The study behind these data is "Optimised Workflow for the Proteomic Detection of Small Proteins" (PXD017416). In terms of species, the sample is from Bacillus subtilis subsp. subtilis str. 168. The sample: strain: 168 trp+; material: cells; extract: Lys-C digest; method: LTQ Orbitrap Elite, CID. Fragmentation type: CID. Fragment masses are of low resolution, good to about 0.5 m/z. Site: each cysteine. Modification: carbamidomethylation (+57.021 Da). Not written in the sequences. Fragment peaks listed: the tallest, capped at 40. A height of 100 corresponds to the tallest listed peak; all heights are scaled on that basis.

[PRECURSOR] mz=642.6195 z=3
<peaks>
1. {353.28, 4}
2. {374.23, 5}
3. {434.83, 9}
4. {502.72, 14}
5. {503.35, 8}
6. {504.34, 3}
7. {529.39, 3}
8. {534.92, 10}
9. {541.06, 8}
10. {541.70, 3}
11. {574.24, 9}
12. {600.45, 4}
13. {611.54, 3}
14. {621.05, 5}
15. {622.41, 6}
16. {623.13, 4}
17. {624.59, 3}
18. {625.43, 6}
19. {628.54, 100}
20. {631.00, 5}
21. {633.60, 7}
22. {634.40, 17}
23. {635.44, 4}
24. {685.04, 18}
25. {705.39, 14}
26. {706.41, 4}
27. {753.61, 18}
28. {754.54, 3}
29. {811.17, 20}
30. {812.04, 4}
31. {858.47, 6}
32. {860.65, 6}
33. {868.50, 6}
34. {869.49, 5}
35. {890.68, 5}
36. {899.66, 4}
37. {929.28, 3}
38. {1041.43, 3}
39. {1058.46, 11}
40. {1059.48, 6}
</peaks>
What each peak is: y3 +ARK at 374.23; y4 +E at 503.35; y5 +M at 634.40; y6 +A at 705.39; y6++ at 353.28; y7 +Y at 868.50; y7++ at 434.83; y9++ +AE at 534.92; y12++ +GQD at 685.04; y13++ +H at 753.61; y13+++ at 502.72; y14++ +D at 811.17; y15++ +V at 860.65; y15+++ at 574.24; b7 at 858.47; b8 +A at 929.28; b9 +E at 1058.46; b10++ +Y at 611.54; b9-NH3 at 1041.43; y4 iso1 at 504.34; y5 iso1 at 635.44; y6 iso1 at 706.41; b9 iso1 at 1059.48
Ranked matches:
1. (+43.01)-YVDHGQDAEYAMEARK - strong
Mods: carbamylation on the N-terminus; Calculated monoisotopic mass: 1924.8374 Da; Mass error: -0.4 ppm; Intensity explained: 54%; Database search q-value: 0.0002; Source protein: Quinol oxidase subunit 2 (qoxA, P34957); Position in protein: 274-289; Observed mass: 1924.837 Da; Order not shown by the fragments: G5-D7, A14-K16